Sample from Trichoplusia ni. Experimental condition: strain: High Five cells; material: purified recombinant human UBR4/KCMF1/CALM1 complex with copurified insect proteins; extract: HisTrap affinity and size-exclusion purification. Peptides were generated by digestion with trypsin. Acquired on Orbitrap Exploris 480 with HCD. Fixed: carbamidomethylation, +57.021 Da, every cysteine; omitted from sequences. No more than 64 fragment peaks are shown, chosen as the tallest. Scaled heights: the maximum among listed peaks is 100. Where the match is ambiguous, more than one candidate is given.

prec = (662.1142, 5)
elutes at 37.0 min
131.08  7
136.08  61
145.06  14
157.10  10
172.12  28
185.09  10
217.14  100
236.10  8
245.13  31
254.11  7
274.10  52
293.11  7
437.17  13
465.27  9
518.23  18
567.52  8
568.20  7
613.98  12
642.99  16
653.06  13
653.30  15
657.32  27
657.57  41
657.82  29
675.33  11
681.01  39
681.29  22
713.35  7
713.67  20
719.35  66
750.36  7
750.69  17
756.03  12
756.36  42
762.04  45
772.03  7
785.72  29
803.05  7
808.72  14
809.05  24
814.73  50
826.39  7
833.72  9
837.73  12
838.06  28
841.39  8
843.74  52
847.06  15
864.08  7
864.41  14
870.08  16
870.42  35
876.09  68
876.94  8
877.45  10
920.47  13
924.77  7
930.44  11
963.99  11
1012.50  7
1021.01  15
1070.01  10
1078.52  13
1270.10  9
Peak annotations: y16^2+ at 920.47; y16^3+ at 613.98; y17^2+ at 963.99; y17^3+ at 642.99; y18^2+ at 1021.01; y18^3+ at 681.01; y19^2+ at 1078.52; y19^3+ at 719.35; y20^3+ at 762.04; y21^3+ at 785.72; y22^3+ at 814.73; y23^3+ at 843.74; y24^3+ at 876.09; y25^3+ at 930.44; b2 at 245.13; b5 at 518.23; b6 at 681.29; y18-NH3^2+ at 1012.50; y19-NH3^2+ at 1070.01; a2 at 217.14; int SG at 145.06; int PS-CO at 157.10; int PS at 185.09; int SGE at 274.10; int EY at 293.11; int SGEY at 437.17; immonium Y at 136.08
Candidates: {"MLSGEYPSSAQDNSSSSAADTRRRHHPFSK": "fairly confident"}
PTMs: none
Calculated monoisotopic mass: 3305.5232 Da
Bond coverage: 11 of 29
Species: Trichoplusia ni
Residues whose order the peaks leave open: M1-L2, S3-E5, S15-K30